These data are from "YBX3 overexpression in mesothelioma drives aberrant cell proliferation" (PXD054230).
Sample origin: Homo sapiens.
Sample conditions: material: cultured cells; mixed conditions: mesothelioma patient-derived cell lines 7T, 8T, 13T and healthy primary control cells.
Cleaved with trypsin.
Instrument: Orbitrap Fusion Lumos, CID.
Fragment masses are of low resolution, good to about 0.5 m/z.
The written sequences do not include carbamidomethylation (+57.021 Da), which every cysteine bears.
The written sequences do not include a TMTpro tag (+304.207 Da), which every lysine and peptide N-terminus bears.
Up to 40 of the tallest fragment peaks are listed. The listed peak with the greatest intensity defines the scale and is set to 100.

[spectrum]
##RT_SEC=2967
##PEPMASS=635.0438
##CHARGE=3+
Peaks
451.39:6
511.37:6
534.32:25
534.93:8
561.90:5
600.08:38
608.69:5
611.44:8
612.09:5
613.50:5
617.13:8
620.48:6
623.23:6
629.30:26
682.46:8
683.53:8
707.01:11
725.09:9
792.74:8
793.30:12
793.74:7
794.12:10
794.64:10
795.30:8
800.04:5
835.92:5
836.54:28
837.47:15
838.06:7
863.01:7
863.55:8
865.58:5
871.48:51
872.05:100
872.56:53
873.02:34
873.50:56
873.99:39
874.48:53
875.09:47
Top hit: WGSKPSNSK (prob. 0.90)
Mods: only the fixed ones | Chemical formula: C67[13C]21H142N16[15N]6O23 | Calculated monoisotopic mass: 1902.1145 Da | Precursor error: -2.6 ppm | Share of listed intensity explained: 16% | Protein match: Centrosomal protein of 55 kDa (CEP55, Q53EZ4) | Protein's organism: Homo sapiens
Peaks accounted for: 451.39: y1+, 534.32: b4++, 629.30: precursor-H2O+++, 683.53: b7++, 707.01: y8++, 836.54: y5+, 837.47: y5+ 13C